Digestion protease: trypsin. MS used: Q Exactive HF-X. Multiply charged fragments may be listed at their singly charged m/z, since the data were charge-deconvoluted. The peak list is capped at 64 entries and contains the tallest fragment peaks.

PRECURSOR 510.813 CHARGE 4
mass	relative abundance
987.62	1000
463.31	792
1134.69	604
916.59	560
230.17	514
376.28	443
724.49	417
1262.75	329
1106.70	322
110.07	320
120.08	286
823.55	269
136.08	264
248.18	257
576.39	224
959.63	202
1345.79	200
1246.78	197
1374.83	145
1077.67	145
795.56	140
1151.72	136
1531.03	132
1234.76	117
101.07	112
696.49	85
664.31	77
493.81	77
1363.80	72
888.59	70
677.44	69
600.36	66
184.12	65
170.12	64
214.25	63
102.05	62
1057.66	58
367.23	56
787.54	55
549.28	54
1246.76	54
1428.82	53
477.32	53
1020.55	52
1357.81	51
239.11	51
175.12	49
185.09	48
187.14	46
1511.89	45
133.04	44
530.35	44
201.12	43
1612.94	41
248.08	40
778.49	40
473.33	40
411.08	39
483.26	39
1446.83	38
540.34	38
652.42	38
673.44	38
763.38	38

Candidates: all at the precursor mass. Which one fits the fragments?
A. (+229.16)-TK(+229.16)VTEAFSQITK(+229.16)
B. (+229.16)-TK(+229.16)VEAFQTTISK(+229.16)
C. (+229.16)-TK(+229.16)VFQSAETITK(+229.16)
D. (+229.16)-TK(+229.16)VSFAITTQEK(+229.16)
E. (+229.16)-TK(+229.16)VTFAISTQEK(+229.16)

Answer: B, (+229.16)-TK(+229.16)VEAFQTTISK(+229.16). How many b and y ions does each candidate match? 4 for A, 11 for B, 3 for C, 2 for D and 4 for E.

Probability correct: 99%
Annotated peaks: 376.28: y1 +K(+229.16) | 463.31: y2 +S | 576.39: y3 +I | 677.44: y4 +T | 778.49: y5 +T | 787.54: b3 +(+229.16)-TK(+229.16)V | 916.59: b4 +E | 987.62: b5 +A | 1134.69: b6 +F | 1262.75: b7 +Q | 1363.80: b8 +T | 1345.79: b8-H2O | 1446.83: b9-H2O | 888.59: a4 | 959.63: a5 | 1106.70: a6 | 1234.76: a7 | 201.12: int. IS | 101.07: imm Q | 102.05: imm E | 120.08: imm F | 230.17: intact tag